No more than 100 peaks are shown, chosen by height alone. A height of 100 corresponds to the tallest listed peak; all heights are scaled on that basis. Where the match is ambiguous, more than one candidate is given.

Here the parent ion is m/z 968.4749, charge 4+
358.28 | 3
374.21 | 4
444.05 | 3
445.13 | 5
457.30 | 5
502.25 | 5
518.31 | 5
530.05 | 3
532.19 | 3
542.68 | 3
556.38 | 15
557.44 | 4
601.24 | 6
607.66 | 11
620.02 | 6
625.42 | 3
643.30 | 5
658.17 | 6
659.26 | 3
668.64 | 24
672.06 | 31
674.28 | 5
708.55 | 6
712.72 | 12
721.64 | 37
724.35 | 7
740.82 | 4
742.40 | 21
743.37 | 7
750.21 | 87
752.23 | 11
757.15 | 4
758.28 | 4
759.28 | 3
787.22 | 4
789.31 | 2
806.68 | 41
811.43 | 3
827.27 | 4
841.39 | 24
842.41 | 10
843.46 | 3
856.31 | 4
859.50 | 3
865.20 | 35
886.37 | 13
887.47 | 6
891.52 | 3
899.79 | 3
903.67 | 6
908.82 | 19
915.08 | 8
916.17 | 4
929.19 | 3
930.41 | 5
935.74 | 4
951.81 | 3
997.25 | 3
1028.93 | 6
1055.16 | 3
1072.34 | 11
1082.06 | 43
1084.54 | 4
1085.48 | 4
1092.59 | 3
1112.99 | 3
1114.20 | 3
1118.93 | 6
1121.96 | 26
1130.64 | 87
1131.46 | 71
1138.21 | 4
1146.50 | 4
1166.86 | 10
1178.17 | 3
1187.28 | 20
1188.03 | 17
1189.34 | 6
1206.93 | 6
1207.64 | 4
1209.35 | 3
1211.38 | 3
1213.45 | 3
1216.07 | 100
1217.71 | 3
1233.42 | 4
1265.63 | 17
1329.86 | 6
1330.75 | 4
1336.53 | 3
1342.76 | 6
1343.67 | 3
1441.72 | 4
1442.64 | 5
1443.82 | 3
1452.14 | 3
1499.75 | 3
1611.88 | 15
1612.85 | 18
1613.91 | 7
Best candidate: [+229.1629]-QVVSVVQDEEVGLPFEASPESPPPAS[+79.9663]PDGVTEIR
Chance of being right: 0.65
Also possible: [+229.1629]-QVVSVVQDEEVGLPFEASPES[+79.9663]PPPASPDGVTEIR (prob. 0.30)
Annotation, taking the likeliest candidate: 358.28 = b1, 457.30 = b2, 518.31 = y4, 556.38 = b3, 557.44 = b3 M+1, 643.30 = b4, 672.06 = b10²⁺, 674.28 = y6, 721.64 = b11²⁺, 742.40 = b5, 743.37 = b5 M+1, 752.23 = y14²⁺, 789.31 = y7, 806.68 = b13²⁺, 841.39 = b6, 842.41 = b6 M+1, 859.50 = y17-H3PO4²⁺, 865.20 = y16²⁺, 886.37 = y8, 887.47 = y8 M+1, 908.82 = y17²⁺, 1072.34 = b18²⁺, 1082.06 = y20²⁺, 1084.54 = b8, 1121.96 = y21-NH3²⁺ or y21-H2O²⁺, 1130.64 = y21²⁺, 1166.86 = y23-H3PO4²⁺, 1187.28 = y22²⁺, 1342.76 = b10, 1343.67 = b10 M+1, 1441.72 = b11, 1611.88 = b13, 1612.85 = b13 M+1

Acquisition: In terms of species, the sample is from Homo sapiens. Sample conditions: strain: HEK293T; material: cells; extract: phosphopeptide enrichment (Fe-NTA); fraction: 4. Enzyme used for proteolysis: trypsin. Acquisition details: instrument Orbitrap Fusion Lumos, fragmentation CID. Fragment masses are of low resolution, good to about 0.5 m/z.